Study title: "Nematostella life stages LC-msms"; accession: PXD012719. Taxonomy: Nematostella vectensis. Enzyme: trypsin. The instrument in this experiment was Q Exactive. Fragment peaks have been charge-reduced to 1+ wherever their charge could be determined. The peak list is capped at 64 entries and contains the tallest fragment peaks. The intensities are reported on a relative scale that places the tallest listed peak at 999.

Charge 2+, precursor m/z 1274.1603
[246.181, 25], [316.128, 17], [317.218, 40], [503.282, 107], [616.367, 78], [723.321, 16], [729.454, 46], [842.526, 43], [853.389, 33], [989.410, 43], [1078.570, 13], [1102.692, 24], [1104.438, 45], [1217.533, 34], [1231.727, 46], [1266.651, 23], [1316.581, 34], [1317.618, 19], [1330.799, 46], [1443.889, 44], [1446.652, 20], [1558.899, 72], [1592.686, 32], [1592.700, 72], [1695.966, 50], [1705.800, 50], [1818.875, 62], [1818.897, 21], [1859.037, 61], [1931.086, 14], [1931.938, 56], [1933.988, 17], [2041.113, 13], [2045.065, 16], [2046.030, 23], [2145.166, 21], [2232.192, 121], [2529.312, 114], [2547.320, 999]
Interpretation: WESSQAYHDLVEFILLLGEAVK [99%]
Calculated monoisotopic mass: 2546.3057 Da; Explained intensity: 89%; Cleavages seen: 16 of 21; Order not shown by the fragments: W1-E2, S4-A6, G18-E19, V21-K22
Peak assignments:
246.181 y2
316.128 b2
317.218 y3
503.282 y5
616.367 y6
723.321 b12^2+
729.454 y7
842.526 y8
853.389 b14^2+
989.410 b8
1102.692 y10
1104.438 b9
1217.533 b10
1231.727 y11
1316.581 b11
1330.799 y12
1443.889 y13
1558.899 y14
1592.700 b13
1695.966 y15
1705.800 b14
1818.875 b15
1859.037 y16
1931.938 b16
2041.113 y18-NH3
2045.065 b17
2145.166 y19
2232.192 y20
2547.320 parent